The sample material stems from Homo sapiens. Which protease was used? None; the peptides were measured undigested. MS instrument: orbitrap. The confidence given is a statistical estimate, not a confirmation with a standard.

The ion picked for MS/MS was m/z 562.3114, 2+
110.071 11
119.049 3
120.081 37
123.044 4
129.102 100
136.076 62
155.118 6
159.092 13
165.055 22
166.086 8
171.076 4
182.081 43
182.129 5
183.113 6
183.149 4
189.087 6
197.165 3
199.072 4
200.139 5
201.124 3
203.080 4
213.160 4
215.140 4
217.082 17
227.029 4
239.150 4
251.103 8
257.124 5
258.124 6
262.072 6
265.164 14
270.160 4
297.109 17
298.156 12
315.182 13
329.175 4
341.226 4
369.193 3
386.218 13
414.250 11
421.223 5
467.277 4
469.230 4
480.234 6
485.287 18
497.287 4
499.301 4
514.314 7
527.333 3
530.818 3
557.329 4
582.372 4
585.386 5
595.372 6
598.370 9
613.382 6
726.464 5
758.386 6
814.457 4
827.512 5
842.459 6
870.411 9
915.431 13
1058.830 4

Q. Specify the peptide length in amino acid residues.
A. 9 residues long.

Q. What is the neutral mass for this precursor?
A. Multiplying (m/z − 1.00728) by 2 gives a neutral mass of 1122.608 Da.

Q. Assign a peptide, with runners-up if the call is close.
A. KAWKVLTDY (prob. 99%)

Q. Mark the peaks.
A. imm. Y 136.076, imm. W 159.092, y1 182.081, b2-H2O 182.129, b2-NH3 183.113, b2 200.139, y2 297.109, b3-NH3 369.193, b3 386.218, int. WKV 414.250, int. AWKV 485.287, b4-NH3 497.287, b4 514.314, int. WKVL 527.333, a5 585.386, b5-H2O 595.372, b5 613.382, b6 726.464, b7 827.512

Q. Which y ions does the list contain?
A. y1 and y2.